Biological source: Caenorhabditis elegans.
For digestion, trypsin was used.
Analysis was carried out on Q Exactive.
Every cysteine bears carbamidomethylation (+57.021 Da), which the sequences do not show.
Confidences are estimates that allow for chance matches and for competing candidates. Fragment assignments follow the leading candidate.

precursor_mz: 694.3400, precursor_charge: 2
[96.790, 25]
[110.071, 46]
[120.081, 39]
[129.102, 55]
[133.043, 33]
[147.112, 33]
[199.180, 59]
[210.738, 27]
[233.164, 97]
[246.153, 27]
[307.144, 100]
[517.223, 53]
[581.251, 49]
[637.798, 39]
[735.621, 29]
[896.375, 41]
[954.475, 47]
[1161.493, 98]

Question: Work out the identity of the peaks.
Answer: 147.112: y1 +K | 307.144: y2 +C | 896.375: y7 | 517.223: y8²⁺ +H | 1161.493: y10 +GA | 581.251: y10²⁺ | 637.798: y11²⁺ +I | 129.102: y1-H2O | 199.180: a2 | 110.071: H immonium | 133.043: C(cam) immonium

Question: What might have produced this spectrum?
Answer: IIGAHSIEEMCK
Match confidence: almost certain

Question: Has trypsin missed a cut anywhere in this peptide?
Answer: No.